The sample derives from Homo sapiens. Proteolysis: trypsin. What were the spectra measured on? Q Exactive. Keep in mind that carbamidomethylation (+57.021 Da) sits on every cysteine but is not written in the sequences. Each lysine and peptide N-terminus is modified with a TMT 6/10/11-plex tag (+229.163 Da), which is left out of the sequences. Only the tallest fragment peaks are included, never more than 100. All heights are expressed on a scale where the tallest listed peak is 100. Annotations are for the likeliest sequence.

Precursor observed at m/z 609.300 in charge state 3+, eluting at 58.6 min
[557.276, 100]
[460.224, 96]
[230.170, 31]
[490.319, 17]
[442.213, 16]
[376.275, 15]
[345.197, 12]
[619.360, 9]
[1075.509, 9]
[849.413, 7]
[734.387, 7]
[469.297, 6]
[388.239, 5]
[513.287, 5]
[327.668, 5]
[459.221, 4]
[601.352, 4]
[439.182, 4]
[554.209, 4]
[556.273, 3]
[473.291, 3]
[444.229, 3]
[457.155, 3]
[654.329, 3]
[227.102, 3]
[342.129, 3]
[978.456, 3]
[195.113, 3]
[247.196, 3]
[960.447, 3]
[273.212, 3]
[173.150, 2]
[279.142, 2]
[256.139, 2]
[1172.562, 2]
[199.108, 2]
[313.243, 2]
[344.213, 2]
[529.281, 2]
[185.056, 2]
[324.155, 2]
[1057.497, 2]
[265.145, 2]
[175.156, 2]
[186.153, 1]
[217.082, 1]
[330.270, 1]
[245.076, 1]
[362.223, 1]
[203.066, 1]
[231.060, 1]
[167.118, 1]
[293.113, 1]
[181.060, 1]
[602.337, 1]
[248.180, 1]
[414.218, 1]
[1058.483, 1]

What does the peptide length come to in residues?
Peptide length = 12 residues.

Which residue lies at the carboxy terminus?
Lysine (K).

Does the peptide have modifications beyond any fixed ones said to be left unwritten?
No, none to report.

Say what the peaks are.
376.275 y1, 490.319 y2, 619.360 y3, 734.387 y4, 849.413 y5, 978.456 y6, 1075.509 y7, 1172.562 y8, 345.197 b1, 460.224 b2, 557.276 b3, 654.329 b4, 473.291 y2-NH3, 601.352 y3-H2O, 602.337 y3-NH3, 960.447 y6-H2O, 1057.497 y7-H2O, 1058.483 y7-NH3, 442.213 b2-H2O, 529.281 a3, 167.118 internal-PP-CO, 195.113 internal-PP, 199.108 internal-PE-CO, 203.066 internal-DD-CO, 217.082 internal-ED-CO, 227.102 internal-PE, 231.060 internal-DD, 245.076 internal-ED, 324.155 internal-PPE, 342.129 internal-PED, 439.182 internal-PPED, 457.155 internal-PEDD, 554.209 internal-PPEDD, 230.170 whole tag

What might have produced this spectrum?
#1 DDPPPPEDDENK (prob. 0.99)

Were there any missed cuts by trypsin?
Zero missed sites.